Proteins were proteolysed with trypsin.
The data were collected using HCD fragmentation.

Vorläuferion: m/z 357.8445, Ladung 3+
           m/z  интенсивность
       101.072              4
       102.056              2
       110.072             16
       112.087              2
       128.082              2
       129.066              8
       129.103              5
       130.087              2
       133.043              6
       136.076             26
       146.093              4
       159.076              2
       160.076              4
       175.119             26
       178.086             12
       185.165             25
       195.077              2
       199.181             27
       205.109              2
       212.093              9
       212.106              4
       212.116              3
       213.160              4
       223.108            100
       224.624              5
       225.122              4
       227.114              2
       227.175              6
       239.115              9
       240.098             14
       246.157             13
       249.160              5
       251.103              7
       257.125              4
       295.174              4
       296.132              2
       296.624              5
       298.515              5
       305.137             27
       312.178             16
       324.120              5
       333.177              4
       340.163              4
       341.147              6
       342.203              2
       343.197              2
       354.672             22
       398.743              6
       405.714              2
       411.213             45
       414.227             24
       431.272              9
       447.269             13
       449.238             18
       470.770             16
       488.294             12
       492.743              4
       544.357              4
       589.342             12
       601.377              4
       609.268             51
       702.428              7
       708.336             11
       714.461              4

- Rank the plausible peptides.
  SYLVC[Carbamidomethyl]HHR, 99%

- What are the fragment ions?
  a2 (223.108), y4 (609.268), y6(2+) (411.213), y4(2+) (305.137), imm. Y (136.076), y1 (175.119), internal LV-CO (185.165), y5(2+) (354.672), y3 (449.238), imm. H (110.072), y2 (312.178), y5 (708.336), b2 (251.103), imm. C(cam) (133.043), y4-NH3(2+) (296.624), internal LV (213.160), y7(2+) (492.743), y3(2+) (225.122), imm. R-NH3 (112.087)